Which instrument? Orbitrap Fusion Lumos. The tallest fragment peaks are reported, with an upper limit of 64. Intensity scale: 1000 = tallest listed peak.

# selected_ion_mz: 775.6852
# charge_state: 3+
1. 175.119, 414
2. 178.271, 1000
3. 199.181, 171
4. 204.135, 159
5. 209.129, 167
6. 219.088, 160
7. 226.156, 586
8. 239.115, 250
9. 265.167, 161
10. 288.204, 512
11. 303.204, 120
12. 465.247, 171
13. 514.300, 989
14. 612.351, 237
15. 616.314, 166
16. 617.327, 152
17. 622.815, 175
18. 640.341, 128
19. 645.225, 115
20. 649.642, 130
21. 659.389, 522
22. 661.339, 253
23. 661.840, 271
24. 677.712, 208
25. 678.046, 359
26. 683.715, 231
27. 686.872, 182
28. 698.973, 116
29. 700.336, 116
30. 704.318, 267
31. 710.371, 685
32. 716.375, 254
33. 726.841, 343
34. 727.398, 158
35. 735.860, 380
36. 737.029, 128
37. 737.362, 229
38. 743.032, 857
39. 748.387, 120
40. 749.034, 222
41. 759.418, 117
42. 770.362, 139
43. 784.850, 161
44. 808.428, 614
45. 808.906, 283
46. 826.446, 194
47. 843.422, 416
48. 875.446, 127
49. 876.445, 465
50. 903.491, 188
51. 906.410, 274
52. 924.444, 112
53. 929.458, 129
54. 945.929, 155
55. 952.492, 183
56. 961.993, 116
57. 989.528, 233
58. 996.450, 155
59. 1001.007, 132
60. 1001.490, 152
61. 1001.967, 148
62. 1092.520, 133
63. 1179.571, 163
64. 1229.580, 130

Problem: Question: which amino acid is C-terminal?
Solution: It is arginine (R).

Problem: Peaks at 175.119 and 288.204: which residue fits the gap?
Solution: Spacing 113.085 -> leucine or isoleucine (L/I), residue mass 113.084.

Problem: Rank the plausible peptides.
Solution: KPGPPLS[+79.9663]PEIRS[+79.9663]PAGS[+79.9663]PELR (secure)

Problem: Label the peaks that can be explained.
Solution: y(1) = 175.119, y(2) = 288.204, y(3)²⁺ = 209.129, y(4) = 514.300, y(8) = 906.410, y(13)²⁺ = 784.850, b(2) = 226.156, y(6)-H3PO4 = 640.341, y(8)-H3PO4 = 808.428, y(11)-H3PO4²⁺ = 622.815, y(13)-H3PO4²⁺ = 735.860, b(3)-H2O = 265.167, b(7)-H3PO4 = 659.389, b(12)-H3PO4²⁺ = 661.339, precursor-H3PO4³⁺ = 743.032, b(12)-H3PO4²⁺ isotope = 661.840